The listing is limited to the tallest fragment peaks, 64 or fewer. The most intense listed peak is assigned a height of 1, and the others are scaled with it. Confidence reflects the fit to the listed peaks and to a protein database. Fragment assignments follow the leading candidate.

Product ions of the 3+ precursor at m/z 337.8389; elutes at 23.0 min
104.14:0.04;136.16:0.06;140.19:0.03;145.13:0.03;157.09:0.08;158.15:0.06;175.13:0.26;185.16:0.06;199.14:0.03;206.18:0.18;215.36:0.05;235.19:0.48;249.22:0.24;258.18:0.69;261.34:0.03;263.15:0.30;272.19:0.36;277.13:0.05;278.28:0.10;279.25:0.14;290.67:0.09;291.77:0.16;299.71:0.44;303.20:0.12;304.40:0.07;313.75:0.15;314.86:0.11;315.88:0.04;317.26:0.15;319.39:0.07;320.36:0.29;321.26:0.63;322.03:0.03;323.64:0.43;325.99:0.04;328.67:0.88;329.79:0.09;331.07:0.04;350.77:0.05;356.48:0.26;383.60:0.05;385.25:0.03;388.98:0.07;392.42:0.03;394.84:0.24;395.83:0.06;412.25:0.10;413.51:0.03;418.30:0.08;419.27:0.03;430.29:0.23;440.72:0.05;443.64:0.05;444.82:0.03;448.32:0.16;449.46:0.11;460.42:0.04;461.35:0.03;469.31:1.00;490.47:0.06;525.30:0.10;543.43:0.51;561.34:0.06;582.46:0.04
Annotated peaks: 175.13 (y1) | 469.31 (y3) | 235.19 (y3²⁺) | 582.46 (y4) | 291.77 (y4²⁺) | 299.71 (y7³⁺) | 430.29 (b4) | 543.43 (b5) | 321.26 (y2-NH3) | 412.25 (b4-H2O) | 525.30 (b5-H2O) | 272.19 (b2 or b5²⁺) | 104.14 (immonium M) | 136.16 (immonium Y)
Ranked matches:
  DRGTLMYR 0.98
PTMs: none | Elemental formula: C42H70N14O13S | Calculated mass: 1010.4967 Da | Precursor error: -1.9 ppm | Intensity explained: 42% | Order not shown by the fragments: R2-T4, M6-Y7

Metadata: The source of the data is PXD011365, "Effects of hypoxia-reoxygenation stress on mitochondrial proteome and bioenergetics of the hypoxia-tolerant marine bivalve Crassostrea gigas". The material is from Magallana gigas. Cleaved with trypsin. The technique used to fragment the peptides was CID. Expect fragment mass errors of up to 0.5 m/z.